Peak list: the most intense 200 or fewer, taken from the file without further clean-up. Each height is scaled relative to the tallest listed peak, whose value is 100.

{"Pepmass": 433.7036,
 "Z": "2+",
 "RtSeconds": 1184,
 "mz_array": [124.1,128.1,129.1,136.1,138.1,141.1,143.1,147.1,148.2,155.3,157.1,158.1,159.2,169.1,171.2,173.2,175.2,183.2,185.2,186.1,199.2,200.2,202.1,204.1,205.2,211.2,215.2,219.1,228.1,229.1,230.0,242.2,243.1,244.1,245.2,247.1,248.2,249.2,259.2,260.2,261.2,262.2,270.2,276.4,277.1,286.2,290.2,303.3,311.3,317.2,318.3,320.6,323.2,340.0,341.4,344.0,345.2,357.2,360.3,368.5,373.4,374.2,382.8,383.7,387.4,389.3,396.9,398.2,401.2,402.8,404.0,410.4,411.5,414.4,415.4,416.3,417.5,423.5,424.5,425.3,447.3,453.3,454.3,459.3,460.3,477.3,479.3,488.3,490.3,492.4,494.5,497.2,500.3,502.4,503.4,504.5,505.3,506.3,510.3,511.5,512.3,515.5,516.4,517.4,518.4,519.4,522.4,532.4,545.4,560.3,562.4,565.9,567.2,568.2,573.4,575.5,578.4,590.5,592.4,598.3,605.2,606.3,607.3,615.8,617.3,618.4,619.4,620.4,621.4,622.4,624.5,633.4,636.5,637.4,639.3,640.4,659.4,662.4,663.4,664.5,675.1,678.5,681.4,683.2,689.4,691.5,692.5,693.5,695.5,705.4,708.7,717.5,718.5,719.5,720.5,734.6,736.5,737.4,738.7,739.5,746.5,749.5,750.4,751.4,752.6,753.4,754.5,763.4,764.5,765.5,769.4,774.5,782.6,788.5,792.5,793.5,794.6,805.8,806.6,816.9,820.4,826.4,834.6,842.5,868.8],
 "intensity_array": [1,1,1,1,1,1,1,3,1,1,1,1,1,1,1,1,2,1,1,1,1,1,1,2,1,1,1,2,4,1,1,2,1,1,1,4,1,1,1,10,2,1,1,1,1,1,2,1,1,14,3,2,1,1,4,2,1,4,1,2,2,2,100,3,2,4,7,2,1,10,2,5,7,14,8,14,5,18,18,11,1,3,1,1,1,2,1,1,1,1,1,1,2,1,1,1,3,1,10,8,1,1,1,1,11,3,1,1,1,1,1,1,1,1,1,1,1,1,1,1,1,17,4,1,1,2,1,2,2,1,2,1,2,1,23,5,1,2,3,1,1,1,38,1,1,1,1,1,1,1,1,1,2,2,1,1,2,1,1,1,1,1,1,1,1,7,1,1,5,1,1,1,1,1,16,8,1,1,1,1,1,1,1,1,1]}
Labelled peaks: 453.3 (y3); 510.3 (y4); 639.3 (y5); 753.4 (y6); 228.1 (b2); 357.2 (b3); 414.4 (b4); 621.4 (y5-H2O); 424.5 (precursor-H2O 2+); 454.3 (y3 M+1); 622.4 (y5-H2O M+1); 640.4 (y5 M+1); 754.5 (y6 M+1)
Assignment: INEGYDR (confidence 0.99)
Chemical formula: C36H55N11O14; Precursor error: -0.4 ppm; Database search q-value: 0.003; Protein match: IstB-like ATP binding family protein (TS59_0675, A0AAE2JTN0); Position in protein: 655-661; Order taken from the database: Y5-R7

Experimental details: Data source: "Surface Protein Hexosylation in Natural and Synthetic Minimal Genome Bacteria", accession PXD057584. Species in the dataset: Mycoplasmoides genitalium G37 and Mycoplasma mycoides subsp. capri str. GM12. Recorded for this sample: strain: JCVI-Syn3A; material: membrane-enriched cell fraction; genotype: synthetic minimal genome; medium: SP4 medium with 3 mg/mL maltose; time: stationary phase; extract: trypsin/Lys-C digest, C18 cleanup. The proteins underwent trypsin digestion. Data were collected on LTQ Orbitrap Velos Pro. Fragment tolerance: 0.5 m/z.